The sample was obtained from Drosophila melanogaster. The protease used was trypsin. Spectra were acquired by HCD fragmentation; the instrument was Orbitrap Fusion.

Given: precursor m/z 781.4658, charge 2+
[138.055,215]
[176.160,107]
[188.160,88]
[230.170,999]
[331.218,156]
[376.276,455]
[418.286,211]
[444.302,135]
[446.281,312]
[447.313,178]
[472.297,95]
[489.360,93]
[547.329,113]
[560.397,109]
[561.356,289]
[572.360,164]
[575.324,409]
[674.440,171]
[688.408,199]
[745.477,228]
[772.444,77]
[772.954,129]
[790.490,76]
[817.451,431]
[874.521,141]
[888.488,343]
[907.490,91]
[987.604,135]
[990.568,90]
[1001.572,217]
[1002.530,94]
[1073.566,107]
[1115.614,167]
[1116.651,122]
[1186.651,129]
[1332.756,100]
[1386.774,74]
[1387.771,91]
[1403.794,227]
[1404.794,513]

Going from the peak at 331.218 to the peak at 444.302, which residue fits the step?
The difference is 113.084, which corresponds to leucine or isoleucine (L/I), residue mass 113.084.

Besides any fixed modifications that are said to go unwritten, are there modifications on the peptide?
Yes (a TMT 6/10/11-plex tag on the N-terminus and a TMT 6/10/11-plex tag on K10).

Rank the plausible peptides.
[TMT6plex]-TLQAETEALK[TMT6plex]
Est. probability: 99%

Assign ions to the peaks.
376.276 (y1+) | 489.360 (y2+) | 560.397 (y3+) | 790.490 (y5+) | 990.568 (y7+) | 331.218 (b1+) | 444.302 (b2+) | 572.360 (b3+) | 772.444 (b5+) | 1002.530 (b7+) | 1073.566 (b8+) | 1186.651 (b9+) | 772.954 (p-NH3++) | 230.170 (whole tag)

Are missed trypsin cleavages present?
Missed sites: 0.

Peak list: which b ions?
b1, b2, b3, b5, b7, b8 and b9.

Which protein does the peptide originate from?
GH07226p (Dmel\CG3907, Q6IDE2), residues 216 to 225.

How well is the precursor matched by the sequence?
Using the theoretical m/z of 781.4637, one obtains an error of +2.7 ppm.